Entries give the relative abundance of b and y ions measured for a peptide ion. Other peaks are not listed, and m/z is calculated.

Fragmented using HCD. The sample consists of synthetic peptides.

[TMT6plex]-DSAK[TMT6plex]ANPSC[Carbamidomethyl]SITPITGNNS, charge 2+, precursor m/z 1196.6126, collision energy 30
845.945 : 999 b12(2+) | 702.342 : 819 y7 | 951.014 : 519 b14(2+) | 1045.604 : 430 b6 | 795.422 : 330 b11(2+)
1001.538 : 330 b15(2+) | 1690.883 : 330 b12 | 803.389 : 240 y8 | 492.205 : 230 y5 | 1144.091 : 230 b18(2+)
738.880 : 210 b10(2+) | 1087.070 : 190 b17(2+) | 1589.836 : 190 b11 | 345.197 : 150 b1 | 860.524 : 130 b4
931.561 : 120 b5 | 1347.621 : 100 y13 | 695.363 : 80 b9(2+) | 1030.048 : 80 b16(2+) | 1476.752 : 80 b10
894.472 : 70 b13(2+) | 1229.689 : 70 b8 | 1389.720 : 50 b9 | 1901.020 : 40 b14 | 432.229 : 30 b2
503.266 : 30 b3 | 334.136 : 20 y3 | 391.157 : 20 y4 | 605.289 : 20 y6

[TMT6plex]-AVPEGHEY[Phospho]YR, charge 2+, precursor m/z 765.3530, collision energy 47
301.207 : 999 b1 | 400.276 : 370 b2 | 175.119 : 210 y1 | 683.393 : 170 b5 | 581.212 : 90 y3
410.729 : 80 b6(2+) | 626.371 : 70 b4 | 338.182 : 60 y2 | 904.335 : 60 y6 | 475.251 : 40 b7(2+)
710.255 : 30 y4 | 847.313 : 20 y5 | 1130.430 : 20 y8 | 424.160 : 10 y5(2+)

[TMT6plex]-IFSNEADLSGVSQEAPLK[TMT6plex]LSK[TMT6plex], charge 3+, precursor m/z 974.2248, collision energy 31
1143.786 : 999 y6 | 572.397 : 899 y6(2+) | 1006.504 : 866 b7 | 607.915 : 799 y7(2+) | 958.085 : 733 y14(2+)
1289.710 : 566 y20(2+) | 343.254 : 500 b1 | 779.982 : 466 y10(2+) | 1173.141 : 400 b18(2+) | 1119.588 : 366 b8
1214.824 : 333 y7 | 1362.710 : 333 b11 | 901.543 : 300 y13(2+) | 1216.176 : 300 y19(2+) | 1263.642 : 300 b10
463.308 : 266 y2 | 576.392 : 266 y3 | 820.440 : 233 b5 | 858.027 : 233 y12(2+) | 1051.117 : 233 y16(2+)
1206.620 : 233 b9 | 376.276 : 200 y1 | 490.323 : 200 b2 | 891.477 : 200 b6 | 1558.957 : 200 y10
736.466 : 166 y9(2+) | 1015.599 : 166 y15(2+) | 1229.683 : 166 b19(2+) | 1343.866 : 166 y8 | 672.437 : 133 y8(2+)
933.650 : 133 y4 | 1172.660 : 133 y18(2+) | 1273.199 : 133 b20(2+) | 1706.844 : 133 b14 | 1777.881 : 133 b15
467.328 : 100 y4(2+) | 577.355 : 100 b3 | 691.398 : 100 b4 | 829.516 : 100 y11(2+) | 1115.638 : 100 y17(2+)
1449.742 : 100 b12 | 1046.734 : 67 y5 | 1471.925 : 67 y9

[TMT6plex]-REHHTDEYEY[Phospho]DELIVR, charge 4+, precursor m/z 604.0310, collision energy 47
503.257 : 999 b6(2+) | 175.119 : 559 y1 | 387.271 : 390 y3 | 567.778 : 380 b7(2+) | 274.187 : 290 y2
500.355 : 270 y4 | 629.398 : 150 y5 | 395.220 : 140 b4(2+) | 744.425 : 100 y6 | 649.310 : 90 b8(2+)
335.840 : 80 b6(3+) | 326.690 : 70 b3(2+) | 386.271 : 70 b1 | 652.373 : 70 b3 | 372.716 : 60 y6(2+)
445.743 : 60 b5(2+) | 515.314 : 60 b2 | 713.831 : 60 b9(2+) | 987.455 : 50 y7 | 258.161 : 40 b2(2+)
640.284 : 20 y9(2+) | 1005.506 : 20 b6

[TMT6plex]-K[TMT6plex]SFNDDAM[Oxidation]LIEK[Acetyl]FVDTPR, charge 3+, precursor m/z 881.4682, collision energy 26
583.316 : 999 b6(2+) | 373.219 : 879 y3 | 525.803 : 799 b5(2+) | 748.895 : 719 b9(2+) | 692.353 : 589 b8(2+)
805.437 : 509 b10(2+) | 1033.531 : 490 y8 | 869.958 : 390 b11(2+) | 734.383 : 340 y6 | 618.835 : 310 b7(2+)
587.315 : 240 y5 | 904.489 : 240 y7 | 1146.615 : 230 y9 | 488.246 : 220 y4 | 1135.593 : 200 b15(2+)
955.011 : 190 b12(2+) | 272.172 : 160 y2 | 1028.545 : 130 b13(2+) | 1259.699 : 120 y10 | 1477.772 : 120 y12

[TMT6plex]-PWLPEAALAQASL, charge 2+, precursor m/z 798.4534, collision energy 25
994.556 : 999 b7 | 1178.677 : 610 b9 | 1107.640 : 593 b8 | 626.386 : 406 b3 | 923.519 : 220 b6
418.230 : 169 y4 | 1306.736 : 169 b10 | 852.482 : 102 b5 | 290.171 : 85 y3 | 489.267 : 85 y5
219.134 : 68 y2 | 513.302 : 51 b2 | 602.351 : 51 y6 | 970.520 : 51 y10 | 132.102 : 34 y1
673.388 : 17 y7 | 1377.773 : 17 b11

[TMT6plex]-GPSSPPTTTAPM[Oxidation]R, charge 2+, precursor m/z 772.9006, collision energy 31
558.308 : 999 b4 | 287.192 : 689 b1 | 1126.594 : 599 b10 | 987.493 : 370 y9 | 175.119 : 330 y1
471.276 : 260 b3 | 1055.557 : 180 b9 | 1258.610 : 140 y12 | 419.207 : 100 y3 | 494.250 : 90 y9(2+)
853.462 : 90 b7 | 954.509 : 90 b8 | 490.244 : 70 y4 | 890.440 : 60 y8 | 1074.525 : 50 y10
591.292 : 40 y5 | 629.808 : 40 y12(2+) | 692.340 : 30 y6 | 384.244 : 20 b2 | 1161.557 : 10 y11

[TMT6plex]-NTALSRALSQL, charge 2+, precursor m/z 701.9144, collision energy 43
516.298 : 999 b3 | 629.382 : 950 b4 | 344.213 : 740 b1 | 445.261 : 542 b2 | 436.761 : 432 b6(2+)
716.414 : 296 b5 | 958.568 : 197 y9 | 774.447 : 185 y7 | 1059.616 : 185 y10 | 636.367 : 160 b10(2+)
572.338 : 148 b9(2+) | 687.415 : 111 y6 | 260.160 : 99 y2 | 132.102 : 86 y1 | 347.193 : 86 y3
528.822 : 86 b8(2+) | 887.531 : 86 y8 | 444.269 : 62 y8(2+) | 872.515 : 37 b6 | 531.314 : 25 y5
943.552 : 25 b7 | 1056.636 : 25 b8 | 460.277 : 12 y4 | 1143.668 : 12 b9

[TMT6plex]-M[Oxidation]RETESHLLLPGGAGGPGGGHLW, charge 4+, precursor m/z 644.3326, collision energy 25
728.395 : 999 b10(2+) | 560.270 : 779 y13(2+) | 671.853 : 430 b9(2+) | 362.182 : 260 y7(2+) | 1119.533 : 260 y13
448.238 : 240 b9(3+) | 485.932 : 210 b10(3+) | 723.357 : 180 y7 | 615.311 : 170 b8(2+) | 926.483 : 140 b16(2+)
617.991 : 130 b16(3+) | 410.543 : 120 b8(3+) | 556.298 : 120 b13(3+) | 598.984 : 120 b15(3+) | 837.400 : 120 y9
579.977 : 110 b14(3+) | 616.812 : 110 y14(2+) | 869.461 : 100 b14(2+) | 558.769 : 90 b7(2+) | 626.305 : 80 y6
897.972 : 70 b15(2+) | 1022.480 : 70 y12 | 805.432 : 60 b12(2+) | 833.943 : 60 b13(2+) | 390.693 : 50 y8(2+)
780.379 : 50 y8 | 419.204 : 40 y9(2+) | 537.291 : 40 b12(3+) | 638.327 : 40 y20(3+) | 318.181 : 30 y2
569.283 : 30 y5 | 965.459 : 30 y11 | 454.722 : 20 y10(2+) | 908.437 : 20 y10 | 205.097 : 10 y1
372.848 : 10 b7(3+) | 512.262 : 10 y4 | 518.283 : 10 b11(3+) | 1455.783 : 10 b10

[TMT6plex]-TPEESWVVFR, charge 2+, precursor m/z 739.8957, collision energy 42
175.119 : 999 y1 | 331.218 : 919 b1 | 773.388 : 689 b5 | 1148.573 : 649 y9 | 793.436 : 430 y6
959.467 : 300 b6 | 686.356 : 290 b4 | 922.478 : 270 y7 | 322.187 : 220 y2 | 421.256 : 170 y3
1058.536 : 170 b7 | 557.313 : 150 b3 | 520.324 : 140 y4 | 706.404 : 80 y5 | 1051.521 : 80 y8

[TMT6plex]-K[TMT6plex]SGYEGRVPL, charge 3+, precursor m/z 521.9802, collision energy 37
229.155 : 999 y2 | 512.297 : 514 b5(2+) | 540.808 : 323 b6(2+) | 447.776 : 235 b4(2+) | 541.346 : 235 y5
977.505 : 191 y9 | 668.393 : 132 b8(2+) | 366.244 : 118 b3(2+) | 294.218 : 103 b1(2+) | 618.859 : 73 b7(2+)
670.388 : 73 y6 | 890.473 : 73 y8 | 337.734 : 59 b2(2+) | 833.452 : 59 y7 | 328.223 : 44 y3
132.102 : 29 y1

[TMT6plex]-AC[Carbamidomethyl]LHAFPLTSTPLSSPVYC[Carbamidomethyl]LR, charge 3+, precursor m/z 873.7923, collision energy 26
1191.619 : 999 y10 | 929.486 : 519 b6 | 465.247 : 500 b6(2+) | 391.713 : 330 b5(2+) | 570.315 : 240 b8(2+)
714.879 : 230 b11(2+) | 596.313 : 220 y10(2+) | 807.418 : 210 y6 | 620.839 : 200 b9(2+) | 782.418 : 200 b5
981.482 : 200 y8 | 356.194 : 180 b4(2+) | 845.945 : 160 y15(2+) | 1379.699 : 150 y12 | 646.837 : 120 y11(2+)
894.450 : 120 y7 | 819.947 : 110 b13(2+) | 513.773 : 100 b7(2+) | 711.381 : 100 b4 | 1292.667 : 100 y11
1480.746 : 100 y13 | 1690.883 : 100 y15 | 664.355 : 80 b10(2+) | 1094.566 : 70 y9 | 863.463 : 60 b14(2+)
175.119 : 50 y1 | 919.479 : 50 y16(2+) | 1428.751 : 50 b11 | 574.322 : 40 b3 | 611.297 : 30 y4
1023.527 : 30 y18(2+) | 1139.623 : 30 b8 | 1593.830 : 30 y14 | 301.207 : 20 b1 | 355.686 : 20 y5(2+)
448.234 : 20 y3 | 710.365 : 20 y5 | 797.419 : 20 y14(2+) | 906.979 : 20 b15(2+) | 1223.129 : 20 b20(2+)
288.203 : 10 y2 | 404.213 : 10 y6(2+)